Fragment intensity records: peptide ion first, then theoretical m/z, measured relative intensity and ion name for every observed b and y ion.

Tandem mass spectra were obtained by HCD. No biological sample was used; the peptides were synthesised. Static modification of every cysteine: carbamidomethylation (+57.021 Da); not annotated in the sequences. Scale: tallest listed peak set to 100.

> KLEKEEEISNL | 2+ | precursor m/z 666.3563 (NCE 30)
ion at 132.102, 22 [y1]
ion at 242.186, 20 [b2]
ion at 246.145, 100 [y2]
ion at 333.177, 63 [y3]
ion at 371.229, 42 [b3]
ion at 379.208, 2 [b6^2]
ion at 443.729, 22 [b7^2]
ion at 446.261, 7 [y4]
ion at 499.324, 21 [b4]
ion at 500.271, 47 [b8^2]
ion at 543.787, 30 [b9^2]
ion at 575.304, 3 [y5]
ion at 600.809, 53 [b10^2]
ion at 628.366, 10 [b5]
ion at 757.409, 16 [b6]
ion at 886.452, 40 [b7]
ion at 961.484, 5 [y8]
ion at 999.536, 69 [b8]
ion at 1086.568, 34 [b9]
ion at 1090.526, 8 [y9]
ion at 1200.611, 2 [b10]
ion at 1203.610, 2 [y10]

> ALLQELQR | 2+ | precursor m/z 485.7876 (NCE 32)
ion at 175.119, 19 [y1]
ion at 185.128, 66 [b2]
ion at 298.213, 7 [b3]
ion at 303.178, 13 [y2]
ion at 337.185, 5 [y5^2]
ion at 393.727, 7 [y6^2]
ion at 416.262, 28 [y3]
ion at 545.304, 76 [y4]
ion at 555.314, 1 [b5]
ion at 673.363, 100 [y5]
ion at 786.447, 94 [y6]
ion at 899.531, 2 [y7]

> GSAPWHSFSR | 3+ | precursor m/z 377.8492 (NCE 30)
ion at 145.061, 18 [b2]
ion at 175.119, 12 [y1]
ion at 262.151, 10 [y2]
ion at 317.159, 37 [y5^2]
ion at 409.219, 15 [y3]
ion at 410.198, 23 [y6^2]
ion at 458.725, 41 [y7^2]
ion at 494.243, 9 [y8^2]
ion at 496.251, 73 [y4]
ion at 633.310, 100 [y5]
ion at 819.390, 34 [y6]
ion at 916.442, 1 [y7]

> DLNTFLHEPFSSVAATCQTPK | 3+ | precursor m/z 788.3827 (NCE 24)
ion at 147.113, 2 [y1]
ion at 229.118, 6 [b2]
ion at 244.166, 15 [y2]
ion at 343.161, 3 [b3]
ion at 345.213, 8 [y3]
ion at 367.679, 4 [y6^2]
ion at 403.197, 3 [y7^2]
ion at 438.716, 5 [y8^2]
ion at 444.209, 3 [b4]
ion at 473.272, 4 [y4]
ion at 488.250, 3 [y9^2]
ion at 531.766, 1 [y10^2]
ion at 534.261, 4 [b9^2]
ion at 591.277, 1 [b5]
ion at 607.796, 11 [b10^2]
ion at 633.302, 20 [y5]
ion at 651.312, 9 [b11^2]
ion at 694.828, 9 [b12^2]
ion at 697.343, 1 [y13^2]
ion at 704.361, 2 [b6]
ion at 734.350, 46 [y6]
ion at 744.362, 7 [b13^2]
ion at 761.864, 2 [y14^2]
ion at 779.880, 11 [b14^2]
ion at 805.387, 55 [y7]
ion at 815.399, 5 [b15^2]
ion at 830.393, 2 [y15^2]
ion at 841.420, 3 [b7]
ion at 865.923, 4 [b16^2]
ion at 876.424, 100 [y8]
ion at 886.935, 2 [y16^2]
ion at 960.470, 2 [y17^2]
ion at 970.463, 8 [b8]
ion at 975.493, 9 [y9]
ion at 1010.993, 3 [y18^2]
ion at 1060.491, 4 [b19^2]
ion at 1062.525, 6 [y10]
ion at 1068.015, 7 [y19^2]
ion at 1149.557, 5 [y11]
ion at 1214.584, 11 [b10]
ion at 1301.616, 5 [b11]
ion at 1388.648, 11 [b12]
ion at 1393.678, 1 [y13]
ion at 1487.717, 5 [b13]
ion at 1558.754, 3 [b14]
ion at 1629.791, 2 [b15]

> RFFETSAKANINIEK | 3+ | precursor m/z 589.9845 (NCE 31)
ion at 147.113, 73 [y1]
ion at 276.155, 45 [y2]
ion at 389.239, 18 [y3]
ion at 451.245, 9 [b3]
ion at 465.274, 36 [y8^2]
ion at 500.793, 18 [y9^2]
ion at 503.282, 27 [y4]
ion at 519.772, 36 [b9^2]
ion at 576.793, 36 [b10^2]
ion at 580.288, 55 [b4]
ion at 594.833, 27 [y11^2]
ion at 616.366, 18 [y5]
ion at 633.336, 36 [b11^2]
ion at 681.336, 27 [b5]
ion at 690.357, 45 [b12^2]
ion at 730.409, 45 [y6]
ion at 732.888, 18 [y13^2]
ion at 746.899, 27 [b13^2]
ion at 768.367, 36 [b6]
ion at 801.446, 100 [y7]
ion at 811.420, 55 [b14^2]
ion at 839.405, 100 [b7]
ion at 929.541, 18 [y8]
ion at 967.500, 9 [b8]

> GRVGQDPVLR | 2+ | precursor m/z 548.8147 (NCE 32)
ion at 175.119, 17 [y1]
ion at 214.130, 4 [b2]
ion at 288.203, 1 [y2]
ion at 355.683, 2 [b7^2]
ion at 484.324, 100 [y4]
ion at 498.278, 1 [b5]
ion at 599.351, 3 [y5]
ion at 613.305, 95 [b6]
ion at 710.358, 2 [b7]
ion at 727.410, 2 [y6]
ion at 784.431, 9 [y7]
ion at 809.426, 7 [b8]
ion at 883.500, 7 [y8]
ion at 922.510, 7 [b9]

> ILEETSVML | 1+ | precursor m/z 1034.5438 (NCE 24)
ion at 227.175, 4 [b2]
ion at 263.142, 6 [y2]
ion at 356.218, 8 [b3]
ion at 449.243, 4 [y4]
ion at 485.261, 16 [b4]
ion at 550.291, 12 [y5]
ion at 586.308, 31 [b5]
ion at 673.340, 39 [b6]
ion at 679.333, 8 [y6]
ion at 772.409, 100 [b7]
ion at 808.376, 6 [y7]
ion at 903.449, 67 [b8]

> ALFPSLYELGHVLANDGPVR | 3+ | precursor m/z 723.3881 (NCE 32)
ion at 175.119, 5 [y1]
ion at 185.128, 43 [b2]
ion at 332.197, 8 [b3]
ion at 371.240, 2 [y3]
ion at 428.262, 42 [y4]
ion at 539.294, 4 [y10^2]
ion at 543.289, 4 [y5]
ion at 567.804, 5 [y11^2]
ion at 624.346, 6 [y12^2]
ion at 657.331, 12 [y6]
ion at 688.868, 7 [y13^2]
ion at 728.369, 21 [y7]
ion at 770.399, 23 [y14^2]
ion at 826.941, 15 [y15^2]
ion at 841.453, 35 [y8]
ion at 870.457, 31 [y16^2]
ion at 870.951, 29 [b16^2]
ion at 899.462, 3 [b17^2]
ion at 918.984, 100 [y17^2]
ion at 940.521, 16 [y9]
ion at 992.518, 20 [y18^2]
ion at 997.523, 4 [b19^2]
ion at 1077.580, 9 [y10]
ion at 1134.601, 17 [y11]
ion at 1247.686, 7 [y12]
ion at 1376.728, 4 [y13]
ion at 1539.791, 1 [y14]

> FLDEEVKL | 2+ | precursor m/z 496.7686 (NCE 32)
ion at 132.102, 6 [y1]
ion at 260.197, 58 [y2]
ion at 261.160, 24 [b2]
ion at 359.265, 20 [y3]
ion at 376.187, 9 [b3]
ion at 488.308, 6 [y4]
ion at 505.229, 2 [b4]
ion at 617.350, 17 [y5]
ion at 634.272, 4 [b5]
ion at 732.377, 100 [y6]
ion at 845.461, 33 [y7]

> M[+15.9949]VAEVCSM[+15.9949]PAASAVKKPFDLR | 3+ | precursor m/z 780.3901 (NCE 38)
ion at 175.119, 15 [y1]
ion at 247.111, 35 [b2]
ion at 288.203, 100 [y2]
ion at 318.148, 32 [b3]
ion at 403.230, 2 [y3]
ion at 447.191, 10 [b4]
ion at 546.259, 1 [b5]
ion at 580.843, 1 [y10^2]
ion at 647.351, 39 [y5]
ion at 651.880, 1 [y12^2]
ion at 700.406, 11 [y13^2]
ion at 773.924, 1 [y14^2]
ion at 775.446, 17 [y6]
ion at 817.440, 2 [y15^2]
ion at 897.456, 1 [y16^2]
ion at 903.541, 17 [y7]
ion at 1002.609, 9 [y8]
ion at 1073.647, 10 [y9]
ion at 1160.679, 15 [y10]
ion at 1231.716, 11 [y11]
ion at 1302.753, 4 [y12]
ion at 1399.806, 25 [y13]

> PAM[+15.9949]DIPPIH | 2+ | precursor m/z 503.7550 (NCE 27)
ion at 156.077, 100 [y1]
ion at 169.097, 17 [b2]
ion at 269.161, 5 [y2]
ion at 316.133, 12 [b3]
ion at 366.214, 8 [y3]
ion at 419.710, 7 [y7^2]
ion at 431.159, 29 [b4]
ion at 455.229, 6 [y8^2]
ion at 463.266, 93 [y4]
ion at 544.244, 43 [b5]
ion at 576.350, 10 [y5]
ion at 641.296, 6 [b6]
ion at 691.377, 14 [y6]
ion at 738.349, 7 [b7]
ion at 838.413, 16 [y7]
ion at 851.433, 18 [b8]
ion at 909.450, 12 [y8]

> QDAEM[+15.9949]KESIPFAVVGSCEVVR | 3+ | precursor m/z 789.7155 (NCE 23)
ion at 175.119, 7 [y1]
ion at 244.093, 4 [b2]
ion at 274.187, 4 [y2]
ion at 453.229, 11 [y8^2]
ion at 468.192, 2 [b8^2]
ion at 502.298, 4 [y4]
ion at 502.763, 5 [y9^2]
ion at 573.261, 4 [b10^2]
ion at 591.208, 4 [b5]
ion at 646.795, 5 [b11^2]
ion at 660.342, 45 [y12^2]
ion at 662.329, 9 [y5]
ion at 682.314, 25 [b12^2]
ion at 731.848, 25 [b13^2]
ion at 749.361, 21 [y6]
ion at 781.382, 20 [b14^2]
ion at 806.383, 100 [y7]
ion at 905.451, 61 [y8]
ion at 1004.519, 21 [y9]
ion at 1048.462, 27 [b9]
ion at 1075.556, 14 [y10]
ion at 1222.625, 5 [y11]
ion at 1292.583, 2 [b11]
ion at 1319.678, 11 [y12]
ion at 1363.620, 4 [b12]

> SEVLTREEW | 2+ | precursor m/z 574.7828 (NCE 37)
ion at 205.097, 13 [y1]
ion at 217.082, 100 [b2]
ion at 316.150, 16 [b3]
ion at 619.283, 10 [y4]
ion at 686.383, 4 [b6]
ion at 720.331, 59 [y5]
ion at 815.426, 9 [b7]
ion at 833.415, 87 [y6]
ion at 932.484, 62 [y7]
ion at 944.468, 8 [b8]

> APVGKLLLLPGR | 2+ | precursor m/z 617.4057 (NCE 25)
ion at 169.097, 22 [b2]
ion at 175.119, 5 [y1]
ion at 268.166, 26 [b3]
ion at 325.187, 19 [b4]
ion at 329.193, 96 [y3]
ion at 442.277, 78 [y4]
ion at 453.282, 67 [b5]
ion at 455.316, 10 [y8^2]
ion at 483.827, 36 [y9^2]
ion at 533.361, 22 [y10^2]
ion at 555.361, 67 [y5]
ion at 566.366, 58 [b6]
ion at 581.887, 80 [y11^2]
ion at 668.445, 95 [y6]
ion at 679.450, 53 [b7]
ion at 781.529, 100 [y7]
ion at 792.534, 52 [b8]
ion at 905.618, 70 [b9]
ion at 909.624, 15 [y8]
ion at 966.646, 45 [y9]
ion at 1059.693, 2 [b11]
ion at 1065.714, 23 [y10]